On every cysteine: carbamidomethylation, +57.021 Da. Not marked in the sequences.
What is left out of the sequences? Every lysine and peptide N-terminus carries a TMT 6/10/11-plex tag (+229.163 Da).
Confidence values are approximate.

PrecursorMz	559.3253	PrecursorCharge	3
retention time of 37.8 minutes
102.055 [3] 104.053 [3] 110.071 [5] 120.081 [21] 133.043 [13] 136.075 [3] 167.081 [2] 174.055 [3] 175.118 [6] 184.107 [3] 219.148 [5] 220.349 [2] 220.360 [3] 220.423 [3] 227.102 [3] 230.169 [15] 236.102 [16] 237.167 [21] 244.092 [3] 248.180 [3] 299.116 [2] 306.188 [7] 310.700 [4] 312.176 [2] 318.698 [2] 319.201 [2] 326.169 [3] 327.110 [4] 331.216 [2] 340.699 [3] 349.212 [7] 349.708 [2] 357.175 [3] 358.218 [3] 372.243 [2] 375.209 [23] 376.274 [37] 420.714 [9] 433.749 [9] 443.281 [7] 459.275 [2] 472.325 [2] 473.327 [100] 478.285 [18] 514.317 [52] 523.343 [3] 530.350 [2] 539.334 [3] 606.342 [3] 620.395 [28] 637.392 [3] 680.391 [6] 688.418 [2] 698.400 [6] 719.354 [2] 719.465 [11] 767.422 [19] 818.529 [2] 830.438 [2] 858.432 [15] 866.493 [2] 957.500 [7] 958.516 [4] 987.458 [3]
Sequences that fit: {"AAAAPSCVVFPK": "almost certain"}
Mods: only the fixed ones
Error: +0.5 ppm
Matched intensity: 61%
Bond coverage: 9 of 11
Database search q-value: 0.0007
Protein match: DegT/DnrJ/EryC1/StrS family aminotransferase (E8L03_14870, A0ABX6NJ23)
Protein's organism: Oceanidesulfovibrio marinus
Precursor neutral mass: 1674.954 Da
Cleavage: one end was not made by the enzyme
Order not shown by the fragments: A1-A2, P5-S6
What each peak is:
376.27: y1
473.33: y2
237.17: y2++
620.40: y3
310.70: y3++
719.47: y4
818.53: y5
372.24: b2
443.28: b3
514.32: b4
698.40: b6
858.43: b7
957.50: b8
680.39: b6-H2O
830.44: a7
120.08: F immonium
133.04: C(cam) immonium
230.17: intact tag

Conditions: Species of origin: Oceanidesulfovibrio marinus. Sample details: run type: fraction series; strain: CS1; material: cells. Protease used: trypsin. Fragmentation was carried out by HCD, with Q Exactive Plus as the instrument.